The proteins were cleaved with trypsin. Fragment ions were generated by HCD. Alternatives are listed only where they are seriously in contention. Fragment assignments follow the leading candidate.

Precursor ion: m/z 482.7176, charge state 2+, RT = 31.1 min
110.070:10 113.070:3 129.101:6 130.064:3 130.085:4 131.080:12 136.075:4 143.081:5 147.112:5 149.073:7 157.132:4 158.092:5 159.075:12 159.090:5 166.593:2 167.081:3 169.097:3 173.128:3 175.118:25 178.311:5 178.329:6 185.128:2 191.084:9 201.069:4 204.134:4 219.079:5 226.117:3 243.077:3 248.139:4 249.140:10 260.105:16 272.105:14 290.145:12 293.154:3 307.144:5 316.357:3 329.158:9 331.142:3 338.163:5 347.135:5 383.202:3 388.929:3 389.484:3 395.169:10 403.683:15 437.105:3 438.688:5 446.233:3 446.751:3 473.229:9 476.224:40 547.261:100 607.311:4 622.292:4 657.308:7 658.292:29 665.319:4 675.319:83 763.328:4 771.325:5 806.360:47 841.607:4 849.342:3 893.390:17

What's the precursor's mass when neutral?
(m/z − 1.00728) × 2 = 963.421 Da.

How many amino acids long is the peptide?
8 residues.

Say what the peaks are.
{"175.118": "y1+", "290.145": "y2+", "476.224": "y3+", "547.261": "y4+", "675.319": "y5+", "338.163": "y5++", "806.360": "y6+", "403.683": "y6++", "893.390": "y7+", "159.075": "b2+", "158.092": "y1-NH3+", "657.308": "y5-H2O+", "658.292": "y5-NH3+", "329.158": "y5-H2O++", "395.169": "y6-NH3++", "438.688": "y7-NH3++", "272.105": "b3-H2O+", "131.080": "a2+", "191.084": "SM-CO internal", "201.069": "SM-H2O internal", "219.079": "SM internal", "260.105": "MQ internal", "331.142": "MQA internal", "347.135": "SMQ internal", "159.090": "immonium W"}

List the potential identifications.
{"ASMQAWDR": "almost certain"}